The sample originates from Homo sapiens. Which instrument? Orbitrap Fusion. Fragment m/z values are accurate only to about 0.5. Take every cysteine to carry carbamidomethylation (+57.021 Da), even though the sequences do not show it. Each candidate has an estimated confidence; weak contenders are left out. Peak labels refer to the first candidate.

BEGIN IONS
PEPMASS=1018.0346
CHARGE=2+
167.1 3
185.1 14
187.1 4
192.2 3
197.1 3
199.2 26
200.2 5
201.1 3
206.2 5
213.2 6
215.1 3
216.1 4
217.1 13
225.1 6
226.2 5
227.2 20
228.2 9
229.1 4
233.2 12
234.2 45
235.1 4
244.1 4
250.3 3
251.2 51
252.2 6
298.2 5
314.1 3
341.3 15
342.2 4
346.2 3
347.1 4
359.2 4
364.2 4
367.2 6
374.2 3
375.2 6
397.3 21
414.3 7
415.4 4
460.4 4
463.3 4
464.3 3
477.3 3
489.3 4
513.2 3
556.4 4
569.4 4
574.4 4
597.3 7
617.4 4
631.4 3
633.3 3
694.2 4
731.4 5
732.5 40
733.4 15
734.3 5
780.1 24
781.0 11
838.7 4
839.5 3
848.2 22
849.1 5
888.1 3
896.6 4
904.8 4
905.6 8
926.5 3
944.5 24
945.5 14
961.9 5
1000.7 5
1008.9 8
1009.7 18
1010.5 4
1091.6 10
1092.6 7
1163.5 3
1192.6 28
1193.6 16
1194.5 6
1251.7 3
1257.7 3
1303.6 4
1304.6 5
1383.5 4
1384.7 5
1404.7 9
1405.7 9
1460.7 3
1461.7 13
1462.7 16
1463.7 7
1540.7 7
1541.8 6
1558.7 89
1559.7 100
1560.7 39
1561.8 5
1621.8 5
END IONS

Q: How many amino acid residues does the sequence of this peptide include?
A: The peptide has 18 residues.

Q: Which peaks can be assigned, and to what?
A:
y1-H2O	167.1
y1	185.1
a2	199.2
b2	227.2
y2	298.2
b3	341.3
y3	397.3
b4-NH3	460.4
b4	477.3
b5-H2O	556.4
y5	569.4
b5	574.4
b6	631.4
y13(2+)	731.4
y6	732.5
y6+i	733.4
y14(2+)	780.1
y15(2+)	848.2
y8	944.5
y8+i	945.5
b10 or y9	1091.6
y10	1192.6
y10+i	1193.6
b12	1303.6
y12	1404.7
y12+i	1405.7
y13	1461.7
y14-H2O	1540.7
y14	1558.7
y14+i	1559.7
b15-NH3	1621.8

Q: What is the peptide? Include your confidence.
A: LINK[Label:13C(6)15N(2)]PGPDTFPDYGDVLR[Label:13C(6)15N(4)]
Est. probability: 99%
Not ruled out: none in contention

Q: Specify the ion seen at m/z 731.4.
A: m/z 731.4 is y13(2+): the last 13 residues (GPDTFPDYGDVLR), charge 2+.